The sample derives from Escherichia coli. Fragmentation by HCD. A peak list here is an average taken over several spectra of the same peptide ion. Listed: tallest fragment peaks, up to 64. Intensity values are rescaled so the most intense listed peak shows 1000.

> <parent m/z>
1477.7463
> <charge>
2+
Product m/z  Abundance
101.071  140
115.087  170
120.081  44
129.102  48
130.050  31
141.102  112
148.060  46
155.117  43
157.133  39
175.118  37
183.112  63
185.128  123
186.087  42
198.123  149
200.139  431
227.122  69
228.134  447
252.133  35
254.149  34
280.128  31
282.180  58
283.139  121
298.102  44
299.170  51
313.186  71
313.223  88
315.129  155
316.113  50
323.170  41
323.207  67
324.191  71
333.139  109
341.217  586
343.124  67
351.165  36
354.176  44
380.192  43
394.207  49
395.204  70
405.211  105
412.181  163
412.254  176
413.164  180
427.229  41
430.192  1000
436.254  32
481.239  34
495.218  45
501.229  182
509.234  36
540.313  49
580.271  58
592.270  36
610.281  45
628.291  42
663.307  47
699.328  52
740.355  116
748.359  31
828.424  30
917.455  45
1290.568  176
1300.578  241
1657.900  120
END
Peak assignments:
101.071 → immonium Q
130.050 → y1-H2O
148.060 → y1
157.133 → int LA-CO
185.128 → int LA
186.087 → int QG
200.139 → a2
228.134 → b2
283.139 → int PQG
313.186 → int LAQ
313.223 → a3
315.129 → y3-H2O
316.113 → y3-NH3
323.207 → b3-H2O
324.191 → b3-NH3
333.139 → y3
341.217 → b3
354.176 → int APQG
394.207 → int PAPQ
412.181 → y4-H2O
412.254 → b4
413.164 → y4-NH3
430.192 → y4
501.229 → y5
540.313 → b5
580.271 → int PAPQAD
610.281 → int PQADTP
740.355 → y8
Putative peptide: NLLAQPAAGTTEAKPAPAPQADTPAAAPQGE (0.90)
Modifications: none
Calculated monoisotopic mass: 2953.4781 Da
Backbone bonds with an ion: 9 of 30
Protein's organism: Escherichia coli